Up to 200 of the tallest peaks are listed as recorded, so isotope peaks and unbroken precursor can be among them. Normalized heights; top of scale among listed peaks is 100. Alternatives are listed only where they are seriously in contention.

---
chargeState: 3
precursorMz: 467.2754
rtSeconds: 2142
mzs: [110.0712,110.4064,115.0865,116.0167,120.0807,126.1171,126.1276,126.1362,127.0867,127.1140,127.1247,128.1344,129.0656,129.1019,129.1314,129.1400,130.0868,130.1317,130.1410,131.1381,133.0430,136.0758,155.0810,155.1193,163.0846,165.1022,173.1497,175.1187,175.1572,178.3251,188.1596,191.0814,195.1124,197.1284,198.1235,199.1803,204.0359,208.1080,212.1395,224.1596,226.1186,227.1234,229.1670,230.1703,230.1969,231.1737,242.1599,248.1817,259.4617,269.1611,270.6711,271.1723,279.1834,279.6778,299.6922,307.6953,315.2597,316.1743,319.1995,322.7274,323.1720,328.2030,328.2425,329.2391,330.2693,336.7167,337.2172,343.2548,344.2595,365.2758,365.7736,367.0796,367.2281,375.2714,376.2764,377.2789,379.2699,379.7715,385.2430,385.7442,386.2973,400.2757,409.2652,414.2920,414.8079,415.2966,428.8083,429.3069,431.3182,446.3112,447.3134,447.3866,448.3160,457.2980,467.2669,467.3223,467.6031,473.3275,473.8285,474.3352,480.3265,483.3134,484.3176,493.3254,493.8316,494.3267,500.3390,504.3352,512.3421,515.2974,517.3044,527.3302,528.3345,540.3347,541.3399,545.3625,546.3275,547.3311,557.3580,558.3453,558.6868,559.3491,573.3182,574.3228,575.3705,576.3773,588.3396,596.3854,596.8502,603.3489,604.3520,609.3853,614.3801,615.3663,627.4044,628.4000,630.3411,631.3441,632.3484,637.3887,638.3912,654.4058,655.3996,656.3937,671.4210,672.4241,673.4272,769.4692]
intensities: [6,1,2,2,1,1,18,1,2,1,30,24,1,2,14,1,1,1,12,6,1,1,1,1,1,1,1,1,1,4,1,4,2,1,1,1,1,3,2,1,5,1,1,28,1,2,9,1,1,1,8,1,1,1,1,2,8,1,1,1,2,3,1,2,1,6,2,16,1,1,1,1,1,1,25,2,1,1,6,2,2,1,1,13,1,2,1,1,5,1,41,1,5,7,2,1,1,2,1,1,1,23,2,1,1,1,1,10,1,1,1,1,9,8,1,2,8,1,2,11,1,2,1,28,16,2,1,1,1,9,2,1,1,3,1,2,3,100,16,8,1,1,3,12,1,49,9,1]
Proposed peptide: (tmt)-IAC(cam)GPPQAK(tmt) - 0.99
Share of listed intensity explained: 72%
Organism: Homo sapiens
Measured neutral mass: 1398.804 Da
Marked peaks: 126.1171: tag reporter; 126.1276: tag reporter; 126.1362: tag reporter; 127.0867: int. GP-CO; 127.1247: tag reporter; 128.1344: tag reporter; 129.1314: tag reporter; 129.1400: tag reporter; 130.1317: tag reporter; 130.1410: tag reporter; 131.1381: tag reporter; 133.0430: imm(C(cam)); 155.0810: int. GP; 195.1124: int. PP; 198.1235: int. PQ-CO; 224.1596: y2²⁺; 226.1186: int. PQ; 227.1234: int. PQ iso1; 230.1703: intact tag; 231.1737: intact tag iso1; 279.6778: y3-NH3²⁺; 315.2597: a1; 323.1720: int. PPQ; 328.2030: y4-NH3²⁺; 336.7167: y4²⁺; 337.2172: y4²⁺ iso1; 343.2548: b1; 344.2595: b1 iso1; 376.2764: y1; 377.2789: y1 iso1; 385.2430: y5²⁺; 385.7442: y5²⁺ iso1; 386.2973: a2; 414.2920: b2; 415.2966: b2 iso1; 447.3134: y2; 448.3160: y2 iso1; 546.3275: a3; 547.3311: a3 iso1; 557.3580: y3-H2O; 558.3453: y3-NH3; 559.3491: y3-NH3 iso1; 574.3228: b3; 575.3705: y3; 576.3773: y3 iso1; 603.3489: a4; 604.3520: a4 iso1; 631.3441: b4; 632.3484: b4 iso1; 655.3996: y4-NH3; 672.4241: y4; 673.4272: y4 iso1
Likely also present: (tmt)-VAGAQIQGAK(tmt) [z=3] - 400.2757: b2; 457.2980: b3; 504.3352: y3; 528.3345: b4; 656.3937: b5

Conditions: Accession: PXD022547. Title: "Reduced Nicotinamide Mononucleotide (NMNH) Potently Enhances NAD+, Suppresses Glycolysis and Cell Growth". The sample comes from Homo sapiens. Digestion protease: trypsin. Instrument: Orbitrap Fusion Lumos (fragmentation by HCD).